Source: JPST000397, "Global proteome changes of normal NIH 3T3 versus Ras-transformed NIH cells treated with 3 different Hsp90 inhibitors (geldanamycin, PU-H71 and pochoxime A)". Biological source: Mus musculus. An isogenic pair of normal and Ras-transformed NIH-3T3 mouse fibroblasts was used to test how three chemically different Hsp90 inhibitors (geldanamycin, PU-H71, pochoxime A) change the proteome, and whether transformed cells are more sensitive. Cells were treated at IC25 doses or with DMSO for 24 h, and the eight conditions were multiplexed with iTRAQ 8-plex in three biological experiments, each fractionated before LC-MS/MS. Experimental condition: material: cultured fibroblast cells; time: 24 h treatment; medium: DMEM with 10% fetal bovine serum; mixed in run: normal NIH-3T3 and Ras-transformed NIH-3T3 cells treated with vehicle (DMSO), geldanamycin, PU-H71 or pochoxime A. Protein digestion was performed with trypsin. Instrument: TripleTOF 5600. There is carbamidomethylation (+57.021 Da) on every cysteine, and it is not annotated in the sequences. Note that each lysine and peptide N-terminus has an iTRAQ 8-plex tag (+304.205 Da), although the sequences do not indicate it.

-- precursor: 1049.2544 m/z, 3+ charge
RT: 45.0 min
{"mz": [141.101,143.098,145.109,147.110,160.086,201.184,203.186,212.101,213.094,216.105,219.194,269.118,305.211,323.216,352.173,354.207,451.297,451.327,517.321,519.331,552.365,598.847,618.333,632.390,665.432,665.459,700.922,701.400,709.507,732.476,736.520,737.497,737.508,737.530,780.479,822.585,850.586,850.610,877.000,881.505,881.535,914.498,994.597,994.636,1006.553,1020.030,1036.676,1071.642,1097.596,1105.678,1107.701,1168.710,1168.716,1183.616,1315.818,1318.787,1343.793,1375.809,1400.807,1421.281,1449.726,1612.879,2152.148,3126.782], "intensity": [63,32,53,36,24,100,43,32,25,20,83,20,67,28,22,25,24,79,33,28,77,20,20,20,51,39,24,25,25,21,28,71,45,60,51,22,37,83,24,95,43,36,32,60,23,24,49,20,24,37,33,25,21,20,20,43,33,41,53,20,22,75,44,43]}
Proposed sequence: KIWCFGPDGTGPNILTDITK [confident]
Intensity explained: 38%
Cleavages seen: 16 of 19
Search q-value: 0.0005
Species: Mus musculus
Order not shown by the fragments: P7-D8, G9-T10, P12-N13
Assigned peaks: 305.211 (cleaved tag); 451.327 (y1); 552.365 (y2); 598.847 (b4++); 665.459 (y3); 709.507 (a1); 737.508 (b1); 780.479 (y4); 850.586 (b2); 881.535 (y5); 914.498 (b11++); 994.597 (y6); 1020.030 (b13++); 1036.676 (b3); 1107.701 (y7); 1318.787 (y9); 1343.793 (b5); 1375.809 (y10); 1400.807 (b6); 1612.879 (b8); 2152.148 (b14)